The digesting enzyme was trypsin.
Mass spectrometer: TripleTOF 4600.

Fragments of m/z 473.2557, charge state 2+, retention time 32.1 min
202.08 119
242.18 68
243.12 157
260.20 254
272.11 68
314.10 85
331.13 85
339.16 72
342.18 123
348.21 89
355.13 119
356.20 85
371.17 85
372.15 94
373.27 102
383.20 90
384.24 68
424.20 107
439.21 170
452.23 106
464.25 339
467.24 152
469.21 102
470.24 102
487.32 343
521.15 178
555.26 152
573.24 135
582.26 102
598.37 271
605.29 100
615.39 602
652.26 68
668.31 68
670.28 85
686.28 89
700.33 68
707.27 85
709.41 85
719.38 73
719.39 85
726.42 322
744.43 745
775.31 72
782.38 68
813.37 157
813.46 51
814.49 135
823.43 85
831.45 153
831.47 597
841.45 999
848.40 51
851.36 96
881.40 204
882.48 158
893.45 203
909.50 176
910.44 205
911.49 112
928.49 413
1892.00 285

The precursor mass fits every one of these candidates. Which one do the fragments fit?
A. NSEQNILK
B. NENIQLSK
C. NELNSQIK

A. b and y ions matched: 7 for A, 1 for B and 2 for C.

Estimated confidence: near certain, 99%
Fragment matches: 260.20 = y2 | 373.27 = y3 | 487.32 = y4 | 615.39 = y5 | 744.43 = y6 | 831.45 = y7 | 202.08 = b2 | 598.37 = y5-NH3 | 726.42 = y6-H2O | 314.10 = b3-NH3 | 668.31 = b6-H2O | 782.38 = b7-NH3 | 464.25 = p-H2O^2 | 372.15 = internal EQN